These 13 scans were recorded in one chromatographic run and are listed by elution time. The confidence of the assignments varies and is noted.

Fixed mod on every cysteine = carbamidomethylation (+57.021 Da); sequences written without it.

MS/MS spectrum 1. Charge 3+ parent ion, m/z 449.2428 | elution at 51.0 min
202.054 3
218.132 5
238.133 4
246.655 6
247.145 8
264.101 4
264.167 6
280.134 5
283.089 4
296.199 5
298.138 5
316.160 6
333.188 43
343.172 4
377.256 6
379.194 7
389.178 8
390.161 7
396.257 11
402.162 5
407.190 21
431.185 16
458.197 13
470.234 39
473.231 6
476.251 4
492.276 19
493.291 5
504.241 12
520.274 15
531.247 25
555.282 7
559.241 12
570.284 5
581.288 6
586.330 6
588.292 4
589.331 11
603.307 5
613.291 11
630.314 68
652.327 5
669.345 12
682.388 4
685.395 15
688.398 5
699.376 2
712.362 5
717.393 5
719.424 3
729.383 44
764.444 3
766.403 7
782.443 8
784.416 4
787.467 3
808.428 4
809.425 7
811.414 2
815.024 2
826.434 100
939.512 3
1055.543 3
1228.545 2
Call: YAGALVLGQYYK
Conf.: good, 90%
From protein: Intermembrane phospholipid transport system binding protein MlaC (mlaC, P0ADV7)
Location: 72-83
Peaks accounted for: {"y3": 473.231, "b5": 476.251, "y8++": 492.276, "b7": 688.398}

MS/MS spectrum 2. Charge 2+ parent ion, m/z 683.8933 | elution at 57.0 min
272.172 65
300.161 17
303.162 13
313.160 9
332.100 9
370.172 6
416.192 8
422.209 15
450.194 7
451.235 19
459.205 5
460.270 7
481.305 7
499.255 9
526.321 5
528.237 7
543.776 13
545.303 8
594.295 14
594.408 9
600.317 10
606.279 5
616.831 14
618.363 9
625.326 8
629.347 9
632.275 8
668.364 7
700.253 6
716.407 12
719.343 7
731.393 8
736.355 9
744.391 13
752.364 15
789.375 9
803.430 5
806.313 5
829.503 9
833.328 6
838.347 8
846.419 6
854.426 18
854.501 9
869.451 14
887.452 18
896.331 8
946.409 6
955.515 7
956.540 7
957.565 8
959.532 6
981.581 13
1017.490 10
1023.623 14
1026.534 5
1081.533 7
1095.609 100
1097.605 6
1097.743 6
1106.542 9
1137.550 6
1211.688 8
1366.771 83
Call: GLEIILQGRDPR
Conf.: good, 90%
From protein: Hydrogenase-1 large chain (hyaB, P0ACD8)
Location: 55-66
Peaks accounted for: {"y2": 272.172, "y3-NH3": 370.172, "b5": 526.321, "y5": 600.317, "b10": 1095.609, "p": 1366.771}

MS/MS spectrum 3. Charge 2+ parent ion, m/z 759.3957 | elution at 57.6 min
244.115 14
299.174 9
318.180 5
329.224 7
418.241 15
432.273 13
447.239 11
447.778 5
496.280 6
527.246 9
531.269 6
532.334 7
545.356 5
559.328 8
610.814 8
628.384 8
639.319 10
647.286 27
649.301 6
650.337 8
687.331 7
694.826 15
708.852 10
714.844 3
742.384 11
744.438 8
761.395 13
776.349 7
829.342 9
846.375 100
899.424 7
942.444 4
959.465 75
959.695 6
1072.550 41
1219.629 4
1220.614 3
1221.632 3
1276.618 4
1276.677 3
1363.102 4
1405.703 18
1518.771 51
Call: LQGFIIAQDYGHR
Conf.: good, 90%
From protein: NADPH-dependent curcumin reductase (curA, P76113)
Location: 279-291
Peaks accounted for: {"b3": 299.174, "int(GFI)": 318.180, "b5": 559.328, "y5": 647.286, "y7": 846.375, "y8-NH3": 942.444, "y8": 959.465, "y9": 1072.550, "y10": 1219.629}

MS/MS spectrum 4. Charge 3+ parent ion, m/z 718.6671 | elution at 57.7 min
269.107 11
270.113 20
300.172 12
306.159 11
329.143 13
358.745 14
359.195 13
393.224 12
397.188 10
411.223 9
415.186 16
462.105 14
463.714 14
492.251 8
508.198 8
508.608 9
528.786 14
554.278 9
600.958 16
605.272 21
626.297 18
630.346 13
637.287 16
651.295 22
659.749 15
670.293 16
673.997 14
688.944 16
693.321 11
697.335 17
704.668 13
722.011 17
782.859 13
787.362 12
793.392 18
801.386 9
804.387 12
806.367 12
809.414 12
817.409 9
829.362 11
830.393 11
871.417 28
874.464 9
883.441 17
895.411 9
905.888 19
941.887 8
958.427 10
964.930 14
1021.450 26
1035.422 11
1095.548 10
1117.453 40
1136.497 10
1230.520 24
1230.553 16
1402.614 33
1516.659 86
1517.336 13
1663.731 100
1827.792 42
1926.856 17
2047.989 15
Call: IDVYFNTAICQHSGNCVR
Conf.: good, 90%
From protein: Uncharacterized protein YjdI (yjdI, P0AF60)
Location: 18-35
Peaks accounted for: {"y7++": 415.186, "y5": 605.272, "y11++": 651.295, "y7": 829.362, "y9": 1117.453, "y10": 1230.553, "y12": 1402.614, "y13": 1516.659, "y14": 1663.731}

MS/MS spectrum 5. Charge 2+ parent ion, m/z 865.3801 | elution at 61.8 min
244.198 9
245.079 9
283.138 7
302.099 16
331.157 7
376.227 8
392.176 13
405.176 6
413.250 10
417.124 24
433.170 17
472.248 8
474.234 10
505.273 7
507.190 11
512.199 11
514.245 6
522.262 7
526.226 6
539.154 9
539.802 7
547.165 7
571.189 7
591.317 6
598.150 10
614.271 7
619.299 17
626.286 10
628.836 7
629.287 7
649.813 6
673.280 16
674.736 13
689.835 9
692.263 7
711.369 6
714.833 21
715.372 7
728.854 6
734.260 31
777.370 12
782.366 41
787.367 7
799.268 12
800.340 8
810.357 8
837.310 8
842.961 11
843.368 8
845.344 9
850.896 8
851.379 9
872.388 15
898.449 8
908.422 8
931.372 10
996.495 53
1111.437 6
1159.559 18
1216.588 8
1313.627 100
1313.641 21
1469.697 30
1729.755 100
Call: DGEDPGYTLYDLSER
Conf.: firm, 99%
From protein: Glutamate decarboxylase beta (gadB, P69911)
Location: 384-398
Peaks accounted for: {"b3": 302.099, "b4": 417.124, "int(DPGY)": 433.170, "b6": 571.189, "y5": 619.299, "y12++": 714.833, "b7": 734.260, "y6": 782.366, "y8": 996.495, "b10": 1111.437, "y9": 1159.559, "y10": 1216.588, "y11": 1313.641, "p": 1729.755}

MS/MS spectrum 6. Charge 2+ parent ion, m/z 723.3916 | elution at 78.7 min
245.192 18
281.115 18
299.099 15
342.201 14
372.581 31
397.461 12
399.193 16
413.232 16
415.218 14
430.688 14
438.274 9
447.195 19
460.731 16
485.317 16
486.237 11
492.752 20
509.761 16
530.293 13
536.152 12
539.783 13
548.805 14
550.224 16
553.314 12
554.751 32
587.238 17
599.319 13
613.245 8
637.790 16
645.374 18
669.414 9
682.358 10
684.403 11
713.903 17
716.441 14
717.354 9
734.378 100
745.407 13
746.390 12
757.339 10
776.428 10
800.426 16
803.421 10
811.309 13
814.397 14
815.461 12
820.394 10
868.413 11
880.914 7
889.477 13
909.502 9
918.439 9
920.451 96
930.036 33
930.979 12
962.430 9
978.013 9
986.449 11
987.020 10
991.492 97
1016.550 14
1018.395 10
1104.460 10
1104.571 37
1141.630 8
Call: LDIIAWPGYIER
Conf.: good, 90%
From protein: Bifunctional polyhydroxybutyrate synthase / ABC transporter periplasmic binding protein (ydcS, P76108)
Location: 36-47
Peaks accounted for: {"b3": 342.201, "y7++": 460.731, "y6-NH3": 717.354, "y6": 734.378, "y7": 920.451, "y8": 991.492, "y9": 1104.571}

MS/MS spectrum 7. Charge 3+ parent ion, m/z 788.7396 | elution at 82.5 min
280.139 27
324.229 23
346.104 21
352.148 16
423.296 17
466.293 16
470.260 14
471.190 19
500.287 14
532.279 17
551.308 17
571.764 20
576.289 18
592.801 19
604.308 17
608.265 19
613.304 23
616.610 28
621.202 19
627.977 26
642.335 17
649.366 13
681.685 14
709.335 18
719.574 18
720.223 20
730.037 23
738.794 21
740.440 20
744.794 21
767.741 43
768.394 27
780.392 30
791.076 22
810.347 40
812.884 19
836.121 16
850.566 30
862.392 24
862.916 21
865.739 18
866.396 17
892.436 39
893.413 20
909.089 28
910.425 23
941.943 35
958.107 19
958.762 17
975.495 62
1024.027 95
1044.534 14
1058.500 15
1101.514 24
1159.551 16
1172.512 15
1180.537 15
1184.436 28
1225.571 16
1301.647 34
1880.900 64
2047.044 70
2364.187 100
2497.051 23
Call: IGM(ox)PLLVHGEVTHADIDIFDR
Conf.: good, 90%
From protein: Dihydroorotase (pyrC, Q8X8N8)
Location: 133-153
Peaks accounted for: {"int(PLLV)": 423.296, "b10++": 532.279, "b7": 740.440, "y14++": 812.884, "y7": 893.413, "y17++": 975.495, "y18++": 1024.027, "y9": 1101.514, "y11": 1301.647, "y18": 2047.044, "p": 2364.187}

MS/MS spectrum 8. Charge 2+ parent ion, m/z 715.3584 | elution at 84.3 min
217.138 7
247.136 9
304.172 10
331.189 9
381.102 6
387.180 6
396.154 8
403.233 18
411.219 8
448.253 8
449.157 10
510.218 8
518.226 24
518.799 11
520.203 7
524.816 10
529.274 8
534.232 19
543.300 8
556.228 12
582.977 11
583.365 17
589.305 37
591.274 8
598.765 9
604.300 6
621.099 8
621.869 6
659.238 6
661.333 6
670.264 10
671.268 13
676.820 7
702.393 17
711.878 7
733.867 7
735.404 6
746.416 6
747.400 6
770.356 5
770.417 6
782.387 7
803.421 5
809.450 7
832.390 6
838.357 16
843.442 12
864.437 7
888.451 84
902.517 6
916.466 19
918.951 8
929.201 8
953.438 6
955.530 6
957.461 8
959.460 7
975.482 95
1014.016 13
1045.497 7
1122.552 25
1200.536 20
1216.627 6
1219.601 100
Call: (pyro)-QVPFSGEIWIDR
Conf.: firm, 99%
From protein: Glutamine--tRNA ligase (glnS, Q8X9H8)
Location: 379-390
Peaks accounted for: {"y4": 589.305, "y5": 702.393, "y7": 888.451, "y8": 975.482, "y9": 1122.552, "y10": 1219.601}

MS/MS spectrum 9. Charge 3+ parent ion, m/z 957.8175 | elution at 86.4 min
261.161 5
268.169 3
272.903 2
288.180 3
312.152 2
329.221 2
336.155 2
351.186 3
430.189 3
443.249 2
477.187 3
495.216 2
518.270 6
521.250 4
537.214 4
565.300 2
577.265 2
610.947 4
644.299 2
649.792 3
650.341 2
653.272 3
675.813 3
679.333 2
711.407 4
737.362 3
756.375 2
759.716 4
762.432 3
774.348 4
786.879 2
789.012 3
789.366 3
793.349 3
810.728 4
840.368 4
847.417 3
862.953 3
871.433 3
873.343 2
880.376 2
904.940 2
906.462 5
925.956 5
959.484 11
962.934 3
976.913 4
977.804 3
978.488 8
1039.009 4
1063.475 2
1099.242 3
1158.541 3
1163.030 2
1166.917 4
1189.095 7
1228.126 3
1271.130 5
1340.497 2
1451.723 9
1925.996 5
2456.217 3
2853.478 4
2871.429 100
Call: FIAYTSLLHADTSPLGLADEHIETEK
Conf.: tentative, 60%
Peaks accounted for: {"b2": 261.161, "y6": 756.375, "y23+++": 847.417, "y17-NH3++": 904.940, "y22++": 1189.095, "y13": 1451.723, "p": 2871.429}

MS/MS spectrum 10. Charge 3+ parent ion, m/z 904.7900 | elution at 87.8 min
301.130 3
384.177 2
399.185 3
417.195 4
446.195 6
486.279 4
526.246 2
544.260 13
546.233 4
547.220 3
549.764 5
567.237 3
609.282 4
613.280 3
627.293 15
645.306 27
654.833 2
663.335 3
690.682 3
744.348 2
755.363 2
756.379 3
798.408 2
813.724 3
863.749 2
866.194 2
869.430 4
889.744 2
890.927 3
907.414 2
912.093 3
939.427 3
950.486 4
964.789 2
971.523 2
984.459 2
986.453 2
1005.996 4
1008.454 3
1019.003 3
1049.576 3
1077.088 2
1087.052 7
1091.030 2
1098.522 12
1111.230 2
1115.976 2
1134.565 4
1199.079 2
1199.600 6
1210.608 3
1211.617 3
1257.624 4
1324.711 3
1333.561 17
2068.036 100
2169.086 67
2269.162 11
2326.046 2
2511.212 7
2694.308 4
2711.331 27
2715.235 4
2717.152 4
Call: SIDEVTPAEFDALLLPGGHSPDYLR
Conf.: good, 90%
From protein: Protein/nucleic acid deglycase 2 (yhbO, P45470)
Location: 57-81
Peaks accounted for: {"int(TPAE)": 399.185, "b5-H2O": 526.246, "b5": 544.260, "y10++": 549.764, "b6-H2O": 627.293, "b6": 645.306, "y5": 663.335, "y7-H2O": 869.430, "y17++": 950.486, "y9-NH3": 984.459, "y10": 1098.522, "y21++": 1134.565, "y22++": 1199.079, "y11": 1211.617, "y12": 1324.711, "y19": 2068.036, "y20": 2169.086}

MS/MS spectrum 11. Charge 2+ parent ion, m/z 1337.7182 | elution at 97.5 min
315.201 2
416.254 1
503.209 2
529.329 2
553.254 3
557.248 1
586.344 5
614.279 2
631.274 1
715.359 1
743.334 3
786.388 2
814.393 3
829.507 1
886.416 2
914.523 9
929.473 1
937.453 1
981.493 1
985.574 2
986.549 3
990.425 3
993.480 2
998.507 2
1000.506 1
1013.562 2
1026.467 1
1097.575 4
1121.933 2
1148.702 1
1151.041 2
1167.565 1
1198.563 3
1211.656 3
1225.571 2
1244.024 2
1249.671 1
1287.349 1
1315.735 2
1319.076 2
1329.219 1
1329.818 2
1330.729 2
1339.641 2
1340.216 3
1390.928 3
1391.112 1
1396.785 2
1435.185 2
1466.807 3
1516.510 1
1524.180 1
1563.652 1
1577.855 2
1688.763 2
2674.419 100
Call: SLDDAQIALAVINTTYASQIGLTPAK
Conf.: good, 90%
From protein: D-methionine-binding lipoprotein MetQ (metQ, Q8X8V9)
Location: 190-215
Peaks accounted for: {"y3": 315.201, "y4": 416.254, "y5": 529.329, "y6": 586.344, "b8": 814.393, "y9": 914.523, "b10-NH3": 981.493, "y10": 985.574, "b10": 998.507, "b11": 1097.575, "y12": 1249.671, "p-NH3++": 1329.219, "y15": 1577.855, "p": 2674.419}

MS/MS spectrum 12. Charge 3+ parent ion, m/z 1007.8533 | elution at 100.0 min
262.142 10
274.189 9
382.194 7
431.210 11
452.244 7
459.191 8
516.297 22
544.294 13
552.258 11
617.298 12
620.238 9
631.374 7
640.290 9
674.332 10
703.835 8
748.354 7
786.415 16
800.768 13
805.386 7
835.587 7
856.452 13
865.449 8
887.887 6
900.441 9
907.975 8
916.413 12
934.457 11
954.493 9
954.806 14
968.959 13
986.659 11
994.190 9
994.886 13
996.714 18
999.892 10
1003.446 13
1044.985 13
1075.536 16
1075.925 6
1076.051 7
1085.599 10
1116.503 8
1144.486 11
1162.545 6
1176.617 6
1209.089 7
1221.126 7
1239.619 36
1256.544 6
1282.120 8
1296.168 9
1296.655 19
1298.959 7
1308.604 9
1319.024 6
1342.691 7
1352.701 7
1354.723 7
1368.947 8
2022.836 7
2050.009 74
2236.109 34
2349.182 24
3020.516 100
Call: TDTLLEISVLPLDSYAKPDIEANYQGR
Conf.: good, 90%
From protein: Outer membrane protein Slp (slp, P37194)
Location: 67-93
Peaks accounted for: {"b4": 431.210, "a5": 516.297, "b5": 544.294, "int(PDIEAN)": 640.290, "b7": 786.415, "y17++": 968.959, "b10": 1085.599, "y10": 1162.545, "y22++": 1239.619, "y23++": 1296.168, "y24++": 1352.701, "y18": 2050.009, "y20": 2236.109, "y21": 2349.182}

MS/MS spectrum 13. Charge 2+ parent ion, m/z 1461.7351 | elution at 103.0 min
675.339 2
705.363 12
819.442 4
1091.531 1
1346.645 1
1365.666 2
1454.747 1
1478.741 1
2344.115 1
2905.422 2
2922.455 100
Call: FNQLATEIDNTVVLCISADLPFAQSR
Conf.: tentative, 60%
Peaks accounted for: {"b6": 675.339, "y6": 705.363, "y10": 1091.531, "b12": 1346.645, "p": 2922.455}

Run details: The sample comes from Escherichia coli. Tryptic digest of E. coli proteins, SCX StageTip fractionation, LC-MS/MS on timsTOF Pro with trapped ion mobility. The sample: run type: fraction series; extract: tryptic digest, SCX StageTip fractionation; fraction: SCX fraction 1. Digested with trypsin. Instrument: timsTOF Pro.